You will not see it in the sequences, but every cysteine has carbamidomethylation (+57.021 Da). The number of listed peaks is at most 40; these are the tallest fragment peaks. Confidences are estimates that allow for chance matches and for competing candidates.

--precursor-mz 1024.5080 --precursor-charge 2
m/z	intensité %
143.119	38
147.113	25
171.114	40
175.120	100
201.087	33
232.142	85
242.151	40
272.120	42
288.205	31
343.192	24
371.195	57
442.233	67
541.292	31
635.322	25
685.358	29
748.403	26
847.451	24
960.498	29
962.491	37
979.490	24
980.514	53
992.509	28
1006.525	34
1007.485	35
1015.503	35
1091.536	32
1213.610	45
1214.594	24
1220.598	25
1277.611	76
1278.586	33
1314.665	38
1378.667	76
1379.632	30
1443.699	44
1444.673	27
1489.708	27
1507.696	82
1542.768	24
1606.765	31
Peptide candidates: {"AVAEAVETGEEDVIM[+15.9949]EALR": "99%"}
Chemical formula: C85H142N22O34S; Error: +11.5 ppm; Explained intensity: 66%; Backbone bonds with an ion: 14 of 18; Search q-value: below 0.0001; From protein: Chaperone Ric-8A (RIC8A, Q9NPQ8); Position in protein: 5-23; Organism: Homo sapiens; Residues whose order the peaks leave open: A1-V2, D12-V13, M15-A17
Identified fragments: y(1)+ +R = 175.120 | y(2)+ +L = 288.205 | y(5)+ +M[+15.9949]EA = 635.322 | y(6)+ +I = 748.403 | y(8)+ +DV = 962.491 | y(9)+ +E = 1091.536 | y(10)+ +E = 1220.598 | y(11)+ +G = 1277.611 | y(12)+ +T = 1378.667 | y(13)+ +E = 1507.696 | y(14)+ +V = 1606.765 | b(2)+ +AV = 171.114 | b(3)+ +A = 242.151 | b(4)+ +E = 371.195 | b(5)+ +A = 442.233 | b(6)+ +V = 541.292 | y(11)-CH4SO+ = 1213.610 | y(12)-CH4SO+ = 1314.665 | y(13)-CH4SO+ = 1443.699 | y(13)-H2O+ = 1489.708 | y(14)-CH4SO+ = 1542.768 | a(2)+ = 143.119 | precursor-H2O++ = 1015.503 | AE internal = 201.087

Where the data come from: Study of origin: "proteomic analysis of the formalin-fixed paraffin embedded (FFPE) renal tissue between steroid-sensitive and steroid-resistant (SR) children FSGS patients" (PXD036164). The sample under study is from Homo sapiens. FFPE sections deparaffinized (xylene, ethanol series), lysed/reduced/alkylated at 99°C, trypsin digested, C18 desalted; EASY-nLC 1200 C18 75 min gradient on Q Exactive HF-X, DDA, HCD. Conditions of this sample: material: kidney biopsy, formalin-fixed paraffin-embedded; clinical group: focal segmental glomerulosclerosis (children). The protein sample was treated with trypsin for digestion. The spectra were recorded with HCD fragmentation.